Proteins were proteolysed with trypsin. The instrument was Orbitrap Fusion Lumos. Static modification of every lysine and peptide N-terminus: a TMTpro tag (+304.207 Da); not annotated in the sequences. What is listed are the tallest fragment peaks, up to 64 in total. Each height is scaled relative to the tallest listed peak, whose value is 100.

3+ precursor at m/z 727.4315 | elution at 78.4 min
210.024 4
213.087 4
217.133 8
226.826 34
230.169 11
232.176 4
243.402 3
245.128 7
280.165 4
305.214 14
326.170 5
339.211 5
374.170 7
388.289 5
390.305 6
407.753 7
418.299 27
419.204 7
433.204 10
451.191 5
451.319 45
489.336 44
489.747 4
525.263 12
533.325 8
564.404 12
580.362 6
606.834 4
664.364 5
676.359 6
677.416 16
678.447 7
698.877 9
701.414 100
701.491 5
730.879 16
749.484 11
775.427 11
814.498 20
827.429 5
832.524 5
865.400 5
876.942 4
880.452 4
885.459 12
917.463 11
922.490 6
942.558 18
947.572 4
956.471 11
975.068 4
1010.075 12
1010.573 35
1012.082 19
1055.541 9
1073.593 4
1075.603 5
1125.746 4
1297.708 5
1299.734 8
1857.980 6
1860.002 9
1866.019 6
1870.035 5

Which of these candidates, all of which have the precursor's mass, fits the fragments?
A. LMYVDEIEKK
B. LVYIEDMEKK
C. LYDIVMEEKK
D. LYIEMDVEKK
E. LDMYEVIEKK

Best fit: E

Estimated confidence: very strong, 98%
Identified fragments:
- tag ion, 305.21
- a1, 390.31
- b1, 418.30
- y1, 451.32
- b2, 533.33
- b3, 664.36
- b4, 827.43
- b5, 956.47
- b6, 1055.54
- y4, 1125.75
Likely co-fragmented peptide: IAPDLQMPFEPSHENM(+15.99)ANLK [z=4] - b2 489.34, y2 564.40, y3 678.45, b4 701.41, y4 749.48, b5 814.50, b6 942.56, b7 1073.59